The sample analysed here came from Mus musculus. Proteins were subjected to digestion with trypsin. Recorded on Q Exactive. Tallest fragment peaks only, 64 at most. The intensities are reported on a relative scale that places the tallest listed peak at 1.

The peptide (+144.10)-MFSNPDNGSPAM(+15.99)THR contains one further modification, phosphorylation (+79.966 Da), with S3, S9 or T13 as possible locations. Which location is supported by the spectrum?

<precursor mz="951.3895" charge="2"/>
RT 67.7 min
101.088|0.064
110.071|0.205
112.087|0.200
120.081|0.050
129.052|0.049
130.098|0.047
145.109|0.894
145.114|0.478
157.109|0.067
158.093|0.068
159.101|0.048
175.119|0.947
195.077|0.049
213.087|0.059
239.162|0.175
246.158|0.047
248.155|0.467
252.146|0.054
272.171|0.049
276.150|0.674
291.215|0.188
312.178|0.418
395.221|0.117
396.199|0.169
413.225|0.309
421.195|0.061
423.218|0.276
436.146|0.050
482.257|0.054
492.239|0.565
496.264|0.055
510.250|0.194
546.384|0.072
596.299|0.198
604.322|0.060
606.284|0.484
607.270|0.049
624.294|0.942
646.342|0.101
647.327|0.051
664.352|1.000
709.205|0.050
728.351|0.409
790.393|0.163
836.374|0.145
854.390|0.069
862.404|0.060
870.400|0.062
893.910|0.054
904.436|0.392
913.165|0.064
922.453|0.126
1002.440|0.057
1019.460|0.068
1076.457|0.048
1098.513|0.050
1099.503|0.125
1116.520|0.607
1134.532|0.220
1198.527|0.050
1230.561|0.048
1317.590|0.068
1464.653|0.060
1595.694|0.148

S9 bears the modification, and the peptide is (+144.10)-MFSNPDNGS(+79.97)PAM(+15.99)THR. Fits S9, not T13: y3 at 413.225 and y6 at 728.351. The signal assigned to b3 at 510.250, b4 at 624.294 and b6 at 836.374 is compatible with S9 and not with S3.

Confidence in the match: near certain
Fragment assignments: [(110.071, "immonium H"), (112.087, "immonium R-NH3"), (120.081, "immonium F"), (145.109, "whole tag"), (157.109, "y1-H2O"), (158.093, "y1-NH3"), (175.119, "y1"), (213.087, "int PD"), (248.155, "a1"), (276.150, "b1"), (312.178, "y2"), (395.221, "a2"), (396.199, "y3-NH3"), (413.225, "y3"), (423.218, "b2"), (482.257, "a3"), (492.239, "b3-H2O"), (496.264, "y4-CH4SO"), (510.250, "b3"), (596.299, "a4"), (606.284, "b4-H2O"), (607.270, "b4-NH3"), (624.294, "b4"), (664.352, "y6-CH4SO"), (728.351, "y6"), (836.374, "b6"), (854.390, "y8-H3PO4"), (1076.457, "b9-H3PO4")]